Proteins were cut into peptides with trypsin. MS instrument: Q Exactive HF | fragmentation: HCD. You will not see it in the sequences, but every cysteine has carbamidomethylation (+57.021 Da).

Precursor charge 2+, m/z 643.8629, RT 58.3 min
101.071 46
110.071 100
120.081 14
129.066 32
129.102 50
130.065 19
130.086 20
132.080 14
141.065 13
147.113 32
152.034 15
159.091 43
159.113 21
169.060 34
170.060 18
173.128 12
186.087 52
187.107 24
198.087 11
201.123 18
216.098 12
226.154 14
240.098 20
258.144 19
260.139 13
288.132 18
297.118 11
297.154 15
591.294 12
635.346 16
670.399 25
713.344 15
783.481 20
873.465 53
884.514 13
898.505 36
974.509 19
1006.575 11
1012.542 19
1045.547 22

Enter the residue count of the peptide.
A total of 10 residues.

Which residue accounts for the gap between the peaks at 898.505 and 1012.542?
Observed 114.037, residue mass 114.043, matched to asparagine (N).

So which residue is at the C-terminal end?
Lysine, symbol K.

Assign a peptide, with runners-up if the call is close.
#1 RITWLLDNQK [99%]

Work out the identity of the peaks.
y1-H2O = 129.102 | Q immonium = 101.071 | W immonium = 159.091 | b7 = 898.505 | y1 = 147.113 | b5 = 670.399 | b6 = 783.481 | y1-NH3 = 130.086 | b8 = 1012.542 | y2-NH3 = 258.144 | precursor-NH3++ = 635.346

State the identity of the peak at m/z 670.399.
m/z 670.399 is labelled b5, which refers to the first 5 residues (RITWL), charge 1+.

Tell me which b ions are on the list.
b5, b6, b7 and b8.

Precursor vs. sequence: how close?
The m/z should be 643.8644 in theory, so the error is -2.3 ppm.